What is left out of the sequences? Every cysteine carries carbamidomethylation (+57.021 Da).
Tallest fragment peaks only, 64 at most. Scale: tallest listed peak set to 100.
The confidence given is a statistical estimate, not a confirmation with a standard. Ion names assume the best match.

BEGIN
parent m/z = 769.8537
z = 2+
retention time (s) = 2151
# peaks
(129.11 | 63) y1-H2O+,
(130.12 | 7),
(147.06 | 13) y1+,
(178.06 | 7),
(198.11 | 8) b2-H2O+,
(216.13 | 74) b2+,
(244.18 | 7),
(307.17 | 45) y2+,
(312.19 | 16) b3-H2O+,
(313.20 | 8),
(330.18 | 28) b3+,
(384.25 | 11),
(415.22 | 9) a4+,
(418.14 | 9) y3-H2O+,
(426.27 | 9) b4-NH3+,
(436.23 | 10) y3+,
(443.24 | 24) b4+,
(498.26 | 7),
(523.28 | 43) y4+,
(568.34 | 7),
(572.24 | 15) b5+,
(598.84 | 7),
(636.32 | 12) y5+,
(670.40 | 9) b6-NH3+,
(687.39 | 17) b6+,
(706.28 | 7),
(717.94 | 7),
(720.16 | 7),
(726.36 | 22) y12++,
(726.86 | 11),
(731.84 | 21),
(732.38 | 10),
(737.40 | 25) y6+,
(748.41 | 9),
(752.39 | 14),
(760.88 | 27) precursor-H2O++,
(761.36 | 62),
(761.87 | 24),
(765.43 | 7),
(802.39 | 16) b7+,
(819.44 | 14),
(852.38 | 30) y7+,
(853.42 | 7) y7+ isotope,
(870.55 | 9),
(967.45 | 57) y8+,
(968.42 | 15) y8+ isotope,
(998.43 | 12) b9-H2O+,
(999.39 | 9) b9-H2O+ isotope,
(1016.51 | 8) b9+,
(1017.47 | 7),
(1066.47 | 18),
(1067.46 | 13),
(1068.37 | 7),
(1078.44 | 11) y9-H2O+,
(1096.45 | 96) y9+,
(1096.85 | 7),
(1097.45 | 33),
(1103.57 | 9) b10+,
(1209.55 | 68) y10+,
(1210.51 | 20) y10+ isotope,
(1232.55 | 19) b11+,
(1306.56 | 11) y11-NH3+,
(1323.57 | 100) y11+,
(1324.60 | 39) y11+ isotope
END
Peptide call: SKNLEDDTLSECK (99%)
Formula: C61H103N17O27S | Precursor mass error: -0.1 ppm | Matched intensity: 74% | Backbone bonds with an ion: 12 of 12 | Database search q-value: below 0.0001 | Protein match: Zinc finger protein 638 (ZNF638, Q14966) | Location: 641-653 | Species: Homo sapiens | Stretches of unproven order: none

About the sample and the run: Origin (species): Homo sapiens. The digesting enzyme was trypsin. Which instrument and fragmentation? Orbitrap Fusion Lumos and HCD. Fragment m/z values are accurate only to about 0.5.